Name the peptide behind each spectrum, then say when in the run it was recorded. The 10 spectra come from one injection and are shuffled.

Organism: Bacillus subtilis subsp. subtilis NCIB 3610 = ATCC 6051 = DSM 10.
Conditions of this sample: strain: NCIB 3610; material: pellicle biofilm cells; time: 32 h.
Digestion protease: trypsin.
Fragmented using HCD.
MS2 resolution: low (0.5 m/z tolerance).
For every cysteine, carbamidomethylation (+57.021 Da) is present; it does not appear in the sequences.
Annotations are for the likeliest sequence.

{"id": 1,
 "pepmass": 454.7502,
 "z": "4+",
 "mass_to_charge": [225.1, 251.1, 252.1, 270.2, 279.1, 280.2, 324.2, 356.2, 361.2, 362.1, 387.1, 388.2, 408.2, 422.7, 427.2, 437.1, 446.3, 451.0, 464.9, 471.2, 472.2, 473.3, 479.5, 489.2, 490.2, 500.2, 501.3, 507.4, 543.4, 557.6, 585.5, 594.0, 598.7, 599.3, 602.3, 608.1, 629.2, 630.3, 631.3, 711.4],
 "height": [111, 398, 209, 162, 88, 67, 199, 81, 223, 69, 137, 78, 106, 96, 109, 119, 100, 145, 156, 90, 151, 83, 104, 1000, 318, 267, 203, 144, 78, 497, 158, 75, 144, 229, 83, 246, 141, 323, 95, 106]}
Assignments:
mz,ion
270.2,b3
361.2,y2
362.1,y2 isotope
408.2,b8(2+)
464.9,b9(2+)
471.2,y3-H2O
472.2,y3-NH3
489.2,y3
490.2,y3 isotope
500.2,b10(2+)
557.6,b11(2+)
598.7,y10(2+) or b12-H2O(2+)
602.3,y4
608.1,b12(2+)
Likeliest peptide: GVLVDHHGIANTLQWR
Est. probability: 90%
Next best: none in contention
Retention time: 37.4 min

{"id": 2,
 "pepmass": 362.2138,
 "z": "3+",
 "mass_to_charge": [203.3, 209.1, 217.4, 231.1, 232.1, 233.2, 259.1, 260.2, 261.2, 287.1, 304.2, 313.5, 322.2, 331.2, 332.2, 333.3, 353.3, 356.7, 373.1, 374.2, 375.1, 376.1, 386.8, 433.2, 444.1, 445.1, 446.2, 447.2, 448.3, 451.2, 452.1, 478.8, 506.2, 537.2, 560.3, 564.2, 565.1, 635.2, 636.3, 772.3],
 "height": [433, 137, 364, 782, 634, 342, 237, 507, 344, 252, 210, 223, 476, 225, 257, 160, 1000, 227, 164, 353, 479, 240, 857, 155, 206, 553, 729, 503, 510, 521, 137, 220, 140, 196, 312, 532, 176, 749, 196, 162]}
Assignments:
mz,ion
287.1,y2-NH3
304.2,y2
386.8,y6(2+)
433.2,y3-H2O or b4-NH3
451.2,y3
452.1,y3 isotope
478.8,y8(2+)
564.2,y4
565.1,y4 isotope
635.2,y5
636.3,y5 isotope
772.3,y6
Likeliest peptide: KAIHALFRE
Est. probability: 99%
Next best: none in contention
Retention time: 23.8 min

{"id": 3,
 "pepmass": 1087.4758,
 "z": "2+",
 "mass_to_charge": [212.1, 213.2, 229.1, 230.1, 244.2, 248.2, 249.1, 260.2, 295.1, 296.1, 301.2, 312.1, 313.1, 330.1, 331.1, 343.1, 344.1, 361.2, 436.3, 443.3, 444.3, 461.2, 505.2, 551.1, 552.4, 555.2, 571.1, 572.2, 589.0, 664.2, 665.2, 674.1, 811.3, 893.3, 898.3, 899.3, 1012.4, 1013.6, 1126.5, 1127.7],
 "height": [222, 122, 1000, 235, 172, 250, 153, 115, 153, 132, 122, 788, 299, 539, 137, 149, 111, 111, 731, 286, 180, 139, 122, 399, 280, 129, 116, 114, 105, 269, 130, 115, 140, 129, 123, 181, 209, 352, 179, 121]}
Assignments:
mz,ion
212.1,b2-NH3
229.1,b2
248.2,y2
312.1,b3-H2O
330.1,b3
361.2,y3-H2O
436.3,y4
443.3,b4-H2O
461.2,b4
551.1,y5
571.1,b5-H2O
589.0,b5
664.2,y6
665.2,y6 isotope
811.3,y7
898.3,y8
1012.4,y9
Likeliest peptide: NNTMQTDEDINSFIDGMTK
Est. probability: 99%
Next best: none in contention
Retention time: 51.1 min

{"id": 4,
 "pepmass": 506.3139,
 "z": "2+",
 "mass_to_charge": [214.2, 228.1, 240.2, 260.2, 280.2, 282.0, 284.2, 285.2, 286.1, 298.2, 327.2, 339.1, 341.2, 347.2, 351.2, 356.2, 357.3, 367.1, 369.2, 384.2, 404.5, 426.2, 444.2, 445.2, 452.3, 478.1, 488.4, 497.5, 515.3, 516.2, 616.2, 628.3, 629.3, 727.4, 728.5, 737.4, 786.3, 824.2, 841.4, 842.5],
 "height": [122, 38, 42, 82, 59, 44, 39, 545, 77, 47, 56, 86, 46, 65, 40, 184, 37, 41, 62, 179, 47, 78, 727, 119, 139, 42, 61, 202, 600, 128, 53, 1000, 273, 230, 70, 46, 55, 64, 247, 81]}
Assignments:
mz,ion
260.2,y2
285.2,b3
347.2,y3
356.2,a4
367.1,b4-NH3
384.2,b4
426.2,y4-H2O
444.2,y4
445.2,y4 isotope
497.5,precursor-H2O(2+)
515.3,y5
516.2,y5 isotope
628.3,y6
629.3,y6 isotope
727.4,y7
728.5,y7 isotope
841.4,y8
842.5,y8 isotope
Likeliest peptide: GLNVIAPSLK
Est. probability: 99%
Next best: none in contention
Retention time: 40.3 min

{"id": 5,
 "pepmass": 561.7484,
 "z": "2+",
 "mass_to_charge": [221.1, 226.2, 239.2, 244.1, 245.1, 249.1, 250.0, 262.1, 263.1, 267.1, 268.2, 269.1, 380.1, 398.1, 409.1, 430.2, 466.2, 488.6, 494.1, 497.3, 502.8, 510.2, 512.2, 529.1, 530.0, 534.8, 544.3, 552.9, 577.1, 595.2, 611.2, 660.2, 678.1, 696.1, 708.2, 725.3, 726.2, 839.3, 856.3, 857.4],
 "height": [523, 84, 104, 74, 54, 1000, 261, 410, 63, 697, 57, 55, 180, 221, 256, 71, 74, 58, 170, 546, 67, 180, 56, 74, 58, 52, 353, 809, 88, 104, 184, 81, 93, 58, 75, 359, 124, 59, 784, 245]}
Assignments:
mz,ion
239.2,a2
244.1,y2-H2O
249.1,b2-H2O
262.1,y2
267.1,b2
380.1,b3-H2O
398.1,b3
409.1,y3
494.1,b4-H2O
497.3,y8(2+)
510.2,y4
512.2,b4
552.9,precursor-H2O(2+)
595.2,b5-H2O
611.2,y5
696.1,b6-H2O
708.2,y6-NH3
725.3,y6
726.2,y6 isotope
839.3,y7-NH3
856.3,y7
857.4,y7 isotope
Likeliest peptide: EHMNTTFDK
Est. probability: 99%
Next best: none in contention
Retention time: 19.4 min

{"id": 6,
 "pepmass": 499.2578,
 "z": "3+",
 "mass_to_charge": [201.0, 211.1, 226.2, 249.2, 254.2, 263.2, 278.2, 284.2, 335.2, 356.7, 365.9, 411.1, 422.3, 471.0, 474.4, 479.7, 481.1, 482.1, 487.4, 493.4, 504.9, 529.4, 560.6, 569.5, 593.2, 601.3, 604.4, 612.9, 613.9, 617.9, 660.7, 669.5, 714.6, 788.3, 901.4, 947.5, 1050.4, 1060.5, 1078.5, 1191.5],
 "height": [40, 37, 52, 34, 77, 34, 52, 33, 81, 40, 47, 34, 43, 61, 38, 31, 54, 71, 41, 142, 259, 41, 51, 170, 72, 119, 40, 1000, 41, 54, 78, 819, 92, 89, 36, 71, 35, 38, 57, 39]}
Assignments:
mz,ion
254.2,b3-H2O
278.2,y2
335.2,y3
482.1,y4
493.4,precursor-H2O(3+)
504.9,y8(2+)
569.5,y9(2+)
593.2,y5-NH3
601.3,b6
612.9,y10(2+)
669.5,y11(2+)
Likeliest peptide: GTLSELREQFGMK
Est. probability: 99%
Next best: none in contention
Retention time: 39.6 min

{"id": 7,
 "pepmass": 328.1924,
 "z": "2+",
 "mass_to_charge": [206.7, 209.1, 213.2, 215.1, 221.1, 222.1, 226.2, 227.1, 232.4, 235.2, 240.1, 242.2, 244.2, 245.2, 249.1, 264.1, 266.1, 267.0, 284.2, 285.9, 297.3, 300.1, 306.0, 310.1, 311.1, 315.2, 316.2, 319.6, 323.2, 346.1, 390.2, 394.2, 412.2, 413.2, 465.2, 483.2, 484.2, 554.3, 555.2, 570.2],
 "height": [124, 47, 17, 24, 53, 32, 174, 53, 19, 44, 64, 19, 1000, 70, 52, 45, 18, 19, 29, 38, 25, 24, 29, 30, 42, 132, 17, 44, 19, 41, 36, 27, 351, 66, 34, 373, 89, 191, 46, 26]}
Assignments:
mz,ion
206.7,y4(2+)
226.2,y2-H2O or b3-H2O
244.2,y2 or b3
315.2,y3
323.2,b4-H2O
394.2,b5-H2O
412.2,y4
413.2,y4 isotope
483.2,y5
484.2,y5 isotope
554.3,y6
555.2,y6 isotope
Likeliest peptide: TAAPAPK
Est. probability: 99%
Next best: none in contention
Retention time: 14.9 min

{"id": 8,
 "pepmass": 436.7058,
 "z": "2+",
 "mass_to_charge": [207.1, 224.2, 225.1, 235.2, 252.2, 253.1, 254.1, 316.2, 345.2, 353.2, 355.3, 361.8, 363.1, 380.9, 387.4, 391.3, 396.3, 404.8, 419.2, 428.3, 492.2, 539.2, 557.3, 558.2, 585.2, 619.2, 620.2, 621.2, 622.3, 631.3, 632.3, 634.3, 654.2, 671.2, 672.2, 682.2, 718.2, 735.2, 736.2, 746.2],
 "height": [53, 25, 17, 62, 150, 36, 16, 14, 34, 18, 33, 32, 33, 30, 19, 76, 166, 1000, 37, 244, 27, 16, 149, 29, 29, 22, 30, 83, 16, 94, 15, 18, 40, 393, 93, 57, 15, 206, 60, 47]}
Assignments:
mz,ion
224.2,a2
235.2,b2-NH3
252.2,b2
345.2,y3
363.1,b3-H2O
380.9,b3
492.2,y4
585.2,b5
621.2,y5
622.3,y5 isotope
735.2,y6
736.2,y6 isotope
Likeliest peptide: HNEM(ox)GIR
Est. probability: 99%
Next best: none in contention
Retention time: 14.4 min

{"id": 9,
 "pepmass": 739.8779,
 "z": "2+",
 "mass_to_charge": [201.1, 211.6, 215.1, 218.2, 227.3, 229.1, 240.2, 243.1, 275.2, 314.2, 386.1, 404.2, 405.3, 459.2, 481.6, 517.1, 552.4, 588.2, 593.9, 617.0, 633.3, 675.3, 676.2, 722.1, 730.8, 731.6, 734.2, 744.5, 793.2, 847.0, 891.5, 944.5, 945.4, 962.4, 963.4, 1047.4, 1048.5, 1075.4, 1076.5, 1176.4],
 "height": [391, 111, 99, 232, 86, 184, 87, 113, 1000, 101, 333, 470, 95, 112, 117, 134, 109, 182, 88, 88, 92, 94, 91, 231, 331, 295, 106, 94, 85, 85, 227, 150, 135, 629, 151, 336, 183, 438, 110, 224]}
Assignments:
mz,ion
201.1,a2
218.2,y2
229.1,b2
275.2,y3
404.2,y4
405.3,y4 isotope
459.2,b4-H2O
552.4,y10(2+)
633.3,b5
675.3,y12(2+)
730.8,precursor-H2O(2+)
744.5,b6-H2O
891.5,b7
944.5,b8-H2O
962.4,b8
963.4,b8 isotope
1075.4,b9
1076.5,b9 isotope
Likeliest peptide: EVFTREEAIEGAK
Est. probability: 99%
Next best: none in contention
Retention time: 26.5 min

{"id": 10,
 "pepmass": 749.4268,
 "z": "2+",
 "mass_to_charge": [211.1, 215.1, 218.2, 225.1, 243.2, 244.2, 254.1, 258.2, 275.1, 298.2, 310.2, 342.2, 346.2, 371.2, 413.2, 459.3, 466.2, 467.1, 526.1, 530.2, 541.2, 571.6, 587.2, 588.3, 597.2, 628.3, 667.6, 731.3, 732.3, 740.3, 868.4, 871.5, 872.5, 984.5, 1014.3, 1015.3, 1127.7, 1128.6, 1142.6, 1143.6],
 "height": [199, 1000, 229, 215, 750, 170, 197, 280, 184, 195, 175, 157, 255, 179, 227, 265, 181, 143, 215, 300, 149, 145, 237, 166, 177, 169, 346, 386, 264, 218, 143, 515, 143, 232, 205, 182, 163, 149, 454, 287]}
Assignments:
mz,ion
215.1,a2
225.1,b2-H2O
243.2,b2
258.2,y2-NH3
275.1,y2
346.2,y3
413.2,b4
459.3,y4
530.2,y5
628.3,y12(2+)
667.6,y6 or b13-H2O(2+)
740.3,precursor-H2O(2+)
871.5,y8
872.5,y8 isotope
984.5,y9
1142.6,y11
1143.6,y11 isotope
Likeliest peptide: ELIGTIGFHALAQK
Est. probability: 99%
Next best: none in contention
Retention time: 43.7 min